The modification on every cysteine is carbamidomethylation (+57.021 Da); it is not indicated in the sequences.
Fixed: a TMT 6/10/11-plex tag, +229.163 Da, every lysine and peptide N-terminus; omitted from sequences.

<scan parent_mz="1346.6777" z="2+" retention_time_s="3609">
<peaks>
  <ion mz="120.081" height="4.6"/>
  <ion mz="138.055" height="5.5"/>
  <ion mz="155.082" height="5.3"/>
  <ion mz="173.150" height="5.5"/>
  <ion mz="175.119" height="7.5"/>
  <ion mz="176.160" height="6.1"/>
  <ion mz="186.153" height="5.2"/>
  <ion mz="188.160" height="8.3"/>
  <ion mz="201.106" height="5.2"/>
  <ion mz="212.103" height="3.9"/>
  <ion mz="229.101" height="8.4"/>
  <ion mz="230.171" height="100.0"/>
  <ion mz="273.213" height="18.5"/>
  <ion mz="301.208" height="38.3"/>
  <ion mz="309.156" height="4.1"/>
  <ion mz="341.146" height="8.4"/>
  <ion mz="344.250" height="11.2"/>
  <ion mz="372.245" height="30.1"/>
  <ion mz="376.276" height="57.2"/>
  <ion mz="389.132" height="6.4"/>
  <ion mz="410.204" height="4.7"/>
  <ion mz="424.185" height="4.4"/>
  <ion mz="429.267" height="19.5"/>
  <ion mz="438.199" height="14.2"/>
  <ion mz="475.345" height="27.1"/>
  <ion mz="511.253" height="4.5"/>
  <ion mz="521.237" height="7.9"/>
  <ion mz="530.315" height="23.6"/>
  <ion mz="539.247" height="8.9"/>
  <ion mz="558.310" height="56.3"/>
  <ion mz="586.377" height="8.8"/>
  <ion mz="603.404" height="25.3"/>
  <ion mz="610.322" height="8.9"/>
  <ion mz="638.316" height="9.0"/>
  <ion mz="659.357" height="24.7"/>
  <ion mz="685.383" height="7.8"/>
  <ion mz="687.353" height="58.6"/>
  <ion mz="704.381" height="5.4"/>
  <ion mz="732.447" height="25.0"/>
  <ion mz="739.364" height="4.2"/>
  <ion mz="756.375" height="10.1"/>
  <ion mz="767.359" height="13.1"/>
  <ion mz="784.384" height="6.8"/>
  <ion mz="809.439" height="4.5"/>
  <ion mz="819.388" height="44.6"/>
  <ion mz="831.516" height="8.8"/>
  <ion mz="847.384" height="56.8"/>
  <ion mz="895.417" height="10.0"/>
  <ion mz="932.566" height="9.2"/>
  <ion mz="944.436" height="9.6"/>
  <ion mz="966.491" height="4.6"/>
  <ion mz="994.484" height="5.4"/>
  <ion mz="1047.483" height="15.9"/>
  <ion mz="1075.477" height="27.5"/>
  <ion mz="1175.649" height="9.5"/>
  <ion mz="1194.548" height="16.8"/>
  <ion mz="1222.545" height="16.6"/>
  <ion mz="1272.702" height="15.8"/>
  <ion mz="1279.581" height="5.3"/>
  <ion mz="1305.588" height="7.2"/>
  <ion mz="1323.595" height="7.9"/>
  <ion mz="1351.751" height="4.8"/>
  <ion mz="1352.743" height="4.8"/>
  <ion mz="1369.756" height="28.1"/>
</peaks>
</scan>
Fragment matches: {"F immonium": 120.081, "internal PG": 155.082, "internal PM-CO": 201.106, "internal PGG": 212.103, "internal PM": 229.101, "tag ion": 230.171, "a1+": 273.213, "b1+": 301.208, "internal PPGG": 309.156, "internal PGGE": 341.146, "a2+": 344.250, "b2+": 372.245, "y1+": 376.276, "internal CPM": 389.132, "b3+": 429.267, "internal PPGGE": 438.199, "y2+": 475.345, "a4+": 530.315, "internal PPGGET": 539.247, "b4+": 558.310, "y3-NH3+": 586.377, "y3+": 603.404, "a5+": 659.357, "y11++": 685.383, "b5+": 687.353, "y4+": 732.447, "y13++": 809.439, "a6+": 819.388, "y5+": 831.516, "b6+": 847.384, "y6+": 932.566, "b7+": 944.436, "a8+": 1047.483, "b8+": 1075.477, "y9+": 1175.649, "a9+": 1194.548, "b9+": 1222.545, "y10+": 1272.702, "b10-H2O+": 1305.588, "b10+": 1323.595, "y11-H2O+": 1351.751, "y11-H2O+ 13C": 1352.743, "y11+": 1369.756}
Peptide call: AAGEECPMFTPPGGETVEQVK, very strong
PTMs: only the fixed ones
Theoretical neutral mass: 2691.3290 Da
Mass error: +4.4 ppm
Intensity explained: 86%
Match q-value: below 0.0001
Precursor neutral mass: 2691.341 Da
Residues whose order the peaks leave open: G13-E15

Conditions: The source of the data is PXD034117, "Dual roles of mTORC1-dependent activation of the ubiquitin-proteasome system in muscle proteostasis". Derived from Mus musculus. Sample details: material: skeletal muscle. Digestion was done with trypsin. Instrument: Q Exactive HF.